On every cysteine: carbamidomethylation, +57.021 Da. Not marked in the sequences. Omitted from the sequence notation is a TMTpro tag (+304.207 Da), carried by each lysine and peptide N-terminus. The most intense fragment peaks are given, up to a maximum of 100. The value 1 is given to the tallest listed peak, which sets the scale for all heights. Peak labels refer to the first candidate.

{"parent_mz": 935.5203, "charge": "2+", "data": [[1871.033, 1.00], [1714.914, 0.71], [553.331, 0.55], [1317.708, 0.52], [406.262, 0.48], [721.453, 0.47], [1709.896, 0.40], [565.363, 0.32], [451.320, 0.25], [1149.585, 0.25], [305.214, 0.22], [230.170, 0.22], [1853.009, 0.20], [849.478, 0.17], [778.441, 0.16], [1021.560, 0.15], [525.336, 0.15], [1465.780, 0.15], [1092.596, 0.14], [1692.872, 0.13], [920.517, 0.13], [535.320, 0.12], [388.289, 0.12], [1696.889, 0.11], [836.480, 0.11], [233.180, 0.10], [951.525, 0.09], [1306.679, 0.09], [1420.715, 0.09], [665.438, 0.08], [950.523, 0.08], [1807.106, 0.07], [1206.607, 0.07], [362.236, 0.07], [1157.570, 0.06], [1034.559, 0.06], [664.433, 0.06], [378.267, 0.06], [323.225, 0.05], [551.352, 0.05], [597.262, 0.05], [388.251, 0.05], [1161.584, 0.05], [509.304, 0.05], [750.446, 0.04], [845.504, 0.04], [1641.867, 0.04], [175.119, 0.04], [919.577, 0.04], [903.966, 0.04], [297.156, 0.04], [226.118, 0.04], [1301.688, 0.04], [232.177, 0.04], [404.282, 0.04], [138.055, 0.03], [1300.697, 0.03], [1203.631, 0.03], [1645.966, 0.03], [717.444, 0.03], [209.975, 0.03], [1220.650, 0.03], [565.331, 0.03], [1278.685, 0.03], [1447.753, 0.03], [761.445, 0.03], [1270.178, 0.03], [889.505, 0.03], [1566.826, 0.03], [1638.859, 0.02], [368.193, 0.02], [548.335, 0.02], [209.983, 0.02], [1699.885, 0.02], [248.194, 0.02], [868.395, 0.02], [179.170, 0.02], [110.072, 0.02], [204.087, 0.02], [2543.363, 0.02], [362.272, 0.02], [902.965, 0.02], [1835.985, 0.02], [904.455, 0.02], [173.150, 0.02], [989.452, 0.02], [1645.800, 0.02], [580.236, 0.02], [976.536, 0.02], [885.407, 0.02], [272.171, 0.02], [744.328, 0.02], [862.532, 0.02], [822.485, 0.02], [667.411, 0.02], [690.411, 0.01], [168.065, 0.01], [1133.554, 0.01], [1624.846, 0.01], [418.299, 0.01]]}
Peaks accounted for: y1 +K at 451.320; y2 +N at 565.363; y3 +V at 664.433; y4 +G at 721.453; y5 +N[+0.9840] at 836.480; y6 +N at 950.523; y7 +A at 1021.560; y8 +A at 1092.596; y9 +Q at 1220.650; y10 +P at 1317.708; b1 +T at 406.262; b2 +F at 553.331; b4 +PQ at 778.441; b5 +A at 849.478; b6 +A at 920.517; b7 +N at 1034.559; b8 +N[+0.9840] at 1149.585; b9 +G at 1206.607; y2-NH3 at 548.335; y9-NH3 at 1203.631; y11-NH3 at 1447.753; b2-H2O at 535.320; a1 at 378.267; a2 at 525.336; a4 at 750.446; PQ internal at 226.118; PQA internal at 297.156; PQAA internal at 368.193; PQAANN[+0.9840] internal at 597.262; cleaved tag at 305.214; y6 M+1 at 951.525
Proposed peptides:
1) TFPQAANN[+0.9840]GVNK [0.99]
Molecular formula: C70[13C]14H134N18[15N]4O25 | Bond coverage: 11 of 11 | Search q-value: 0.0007 | Protein: palmitoyl-protein hydrolase (LYPLA2, A0A9F2QYA3) | Position in protein: 154-165 | Residues the ladder does not order: none

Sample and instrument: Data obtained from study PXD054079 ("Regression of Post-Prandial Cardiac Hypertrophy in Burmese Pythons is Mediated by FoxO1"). The sample was taken from Python bivittatus. Peptides were produced with trypsin as the protease. The experiment used Q Exactive HF-X as its mass spectrometer. Peaks come from MaxQuant's processed lists, in which most multiply charged fragments are given as 1+.